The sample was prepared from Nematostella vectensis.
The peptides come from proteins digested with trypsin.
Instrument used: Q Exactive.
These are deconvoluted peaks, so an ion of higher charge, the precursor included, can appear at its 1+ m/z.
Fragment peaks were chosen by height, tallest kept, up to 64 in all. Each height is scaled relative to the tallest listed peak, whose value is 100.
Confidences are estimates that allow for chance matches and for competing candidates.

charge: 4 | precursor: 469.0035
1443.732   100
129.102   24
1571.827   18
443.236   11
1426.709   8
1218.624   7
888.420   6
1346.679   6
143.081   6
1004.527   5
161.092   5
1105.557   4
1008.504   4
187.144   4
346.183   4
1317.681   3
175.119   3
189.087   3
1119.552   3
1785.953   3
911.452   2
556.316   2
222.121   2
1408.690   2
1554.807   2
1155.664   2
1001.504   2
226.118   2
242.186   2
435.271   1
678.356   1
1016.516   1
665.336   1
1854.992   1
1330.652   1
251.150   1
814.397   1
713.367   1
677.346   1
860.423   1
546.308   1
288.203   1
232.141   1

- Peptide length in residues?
  16 residues long.

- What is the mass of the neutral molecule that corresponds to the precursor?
  1871.985 Da, which is the difference m/z − 1.00728 multiplied by 4.

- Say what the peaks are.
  {"a2": 161.09, "y1": 175.12, "b2": 189.09, "y4^2": 222.12, "internal PQ": 226.12, "y2": 232.14, "internal IK": 242.19, "y3": 346.18, "y4": 443.24, "y5": 556.32, "y11-17^2": 665.34, "y12-18^2": 713.37, "y8": 1004.53, "y9": 1119.55, "y10": 1218.62, "b11": 1317.68, "y11": 1346.68, "y12-17": 1426.71, "y12": 1443.73, "y13-17": 1554.81, "y13": 1571.83, "y15": 1785.95}

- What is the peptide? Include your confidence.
  STIKPQVDRYELPNGR
Certainty: confident

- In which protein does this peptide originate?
  Adenosylhomocysteinase (NEMVEDRAFT_v1g234207, A7RME1), residues 321 to 336.

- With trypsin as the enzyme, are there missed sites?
  Number missed: 1, directly after R9.